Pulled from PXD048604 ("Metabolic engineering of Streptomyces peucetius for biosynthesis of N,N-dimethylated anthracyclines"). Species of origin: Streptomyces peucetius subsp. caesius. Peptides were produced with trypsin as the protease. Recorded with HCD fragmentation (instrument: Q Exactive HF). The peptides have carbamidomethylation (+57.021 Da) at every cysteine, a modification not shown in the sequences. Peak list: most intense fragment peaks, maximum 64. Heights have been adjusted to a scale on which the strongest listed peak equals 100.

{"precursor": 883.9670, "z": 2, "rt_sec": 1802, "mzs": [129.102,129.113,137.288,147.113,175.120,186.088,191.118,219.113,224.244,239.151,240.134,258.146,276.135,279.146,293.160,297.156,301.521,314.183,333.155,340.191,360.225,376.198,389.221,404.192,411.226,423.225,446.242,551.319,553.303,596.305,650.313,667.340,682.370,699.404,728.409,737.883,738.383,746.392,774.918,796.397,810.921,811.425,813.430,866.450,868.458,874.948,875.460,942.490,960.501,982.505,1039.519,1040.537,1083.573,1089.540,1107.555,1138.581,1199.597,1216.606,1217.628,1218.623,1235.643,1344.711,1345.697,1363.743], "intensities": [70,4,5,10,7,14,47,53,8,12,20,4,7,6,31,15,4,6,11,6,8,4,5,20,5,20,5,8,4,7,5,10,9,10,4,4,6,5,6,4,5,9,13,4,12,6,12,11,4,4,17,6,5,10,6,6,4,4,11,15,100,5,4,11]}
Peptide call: AFGQKPVGNGPYKFEK (99%)
Mods: none | Formula: C83H123N21O22 | Monoisotopic mass: 1765.9152 Da | Mass error: +2.4 ppm | Cleavages seen: 13 of 15 | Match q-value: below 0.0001 | Protein match: ABC transporter substrate-binding protein (OGH68_23870, A0ABY6IDD0) | Protein positions: 206-221 | Neutral mass: 1765.919 Da
Peak annotations:
m/z 129.102: y1-H2O
m/z 147.113: y1
m/z 186.088: GQ internal
m/z 191.118: a2
m/z 219.113: b2
m/z 258.146: y2-H2O
m/z 276.135: b3
m/z 314.183: GQK internal
m/z 333.155: FGQ internal
m/z 376.198: a4
m/z 389.221: PYK internal
m/z 404.192: b4
m/z 423.225: y3
m/z 446.242: GPYK internal
m/z 551.319: y4
m/z 682.370: y12 2+
m/z 728.409: b7
m/z 737.883: b14-NH3 2+
m/z 738.383: b14-NH3 2+ iso1
m/z 746.392: b14 2+
m/z 774.918: y14 2+
m/z 810.921: b15 2+
m/z 811.425: y6
m/z 868.458: y7
m/z 874.948: parent-H2O 2+
m/z 875.460: parent-NH3 2+
m/z 982.505: y8
m/z 1039.519: y9
m/z 1138.581: y10
m/z 1199.597: b12-NH3
m/z 1216.606: b12
m/z 1217.628: y11-H2O
m/z 1218.623: y11-NH3
m/z 1235.643: y11
m/z 1344.711: b13
m/z 1363.743: y12